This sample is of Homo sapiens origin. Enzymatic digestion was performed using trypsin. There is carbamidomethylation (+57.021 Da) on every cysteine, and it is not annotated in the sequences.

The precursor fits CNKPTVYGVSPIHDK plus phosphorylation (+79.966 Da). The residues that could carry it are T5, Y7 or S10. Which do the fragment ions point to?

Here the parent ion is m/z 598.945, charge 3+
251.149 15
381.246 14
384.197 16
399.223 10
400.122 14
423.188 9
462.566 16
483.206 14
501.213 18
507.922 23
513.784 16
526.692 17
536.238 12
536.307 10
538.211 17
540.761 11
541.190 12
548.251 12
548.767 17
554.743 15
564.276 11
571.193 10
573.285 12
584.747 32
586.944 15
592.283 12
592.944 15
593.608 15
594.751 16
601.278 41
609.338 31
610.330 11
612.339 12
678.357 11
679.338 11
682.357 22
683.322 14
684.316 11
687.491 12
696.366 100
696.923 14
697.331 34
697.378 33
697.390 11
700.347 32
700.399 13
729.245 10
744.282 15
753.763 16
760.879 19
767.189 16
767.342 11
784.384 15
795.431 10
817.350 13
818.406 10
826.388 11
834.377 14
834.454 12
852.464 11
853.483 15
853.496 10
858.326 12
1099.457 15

The site that agrees with y9(2+) at 548.251, b5 at 601.278 and b6 at 700.347 is Y7 and not T5. Ion evidence (y6 at 696.366, y8 at 852.464 and b9 at 1099.457) fits Y7, not S10. CNKPTVY(+79.97)GVSPIHDK, modified at Y7.

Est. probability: 0.99
Annotated peaks: 609.34 y5 | 696.37 y6 | 795.43 y7 | 852.46 y8 | 548.25 y9(2+) | 760.88 y13(2+) | 601.28 b5 | 700.35 b6 | 1099.46 b9 | 767.34 b13(2+) | 678.36 y6-H2O | 679.34 y6-NH3 | 834.45 y8-H2O | 483.21 b4-NH3 | 683.32 b6-NH3 | 584.75 b10-H2O(2+) | 573.29 a5 | 592.94 prec-H2O(3+)